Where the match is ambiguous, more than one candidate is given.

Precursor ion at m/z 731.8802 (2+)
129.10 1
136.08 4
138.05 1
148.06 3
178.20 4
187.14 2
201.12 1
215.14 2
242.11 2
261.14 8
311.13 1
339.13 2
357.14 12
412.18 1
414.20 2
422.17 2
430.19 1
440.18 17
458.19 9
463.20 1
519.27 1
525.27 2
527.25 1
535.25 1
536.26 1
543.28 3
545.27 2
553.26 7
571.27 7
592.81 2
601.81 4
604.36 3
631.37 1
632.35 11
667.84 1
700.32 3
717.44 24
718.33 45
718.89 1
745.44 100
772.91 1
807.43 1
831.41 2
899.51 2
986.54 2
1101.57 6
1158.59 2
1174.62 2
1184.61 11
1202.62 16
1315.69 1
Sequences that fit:
1. ARGAYLIPGSDTIE - confident, 99%
Mods: none
Calculated mass: 1461.7464 Da
Error: -0.3 ppm
Protein match: Uncharacterized protein (LOC112273540, A0A7I4BZP8)
Location: 202-215
Species: Physcomitrium patens
Residues whose order the peaks leave open: A1-Y5, P8-G9
Fragment assignments:
b7: 745.44
y7: 718.33
a7: 717.44
b12: 1202.62
PGSD internal: 357.14
b12-H2O: 1184.61
b6: 632.35
PGSDT internal: 458.19
y2: 261.14
PGSDTI internal: 571.27
b11: 1101.57
imm. Y: 136.08
b12 2+: 601.81
y1: 148.06
y7-H2O: 700.32
a6: 604.36
b12-H2O 2+: 592.81
y8: 831.41
b10: 986.54
PGS internal: 242.11
TI-CO internal: 187.14
b9: 899.51
TI internal: 215.14
a12: 1174.62
b5: 519.27
b13: 1315.69

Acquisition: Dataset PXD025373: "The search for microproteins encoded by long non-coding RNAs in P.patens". The biological material was derived from Physcomitrium patens. The workflow contained no protease digestion step. The fragmentation method was HCD, and the measurements were made on Q Exactive HF.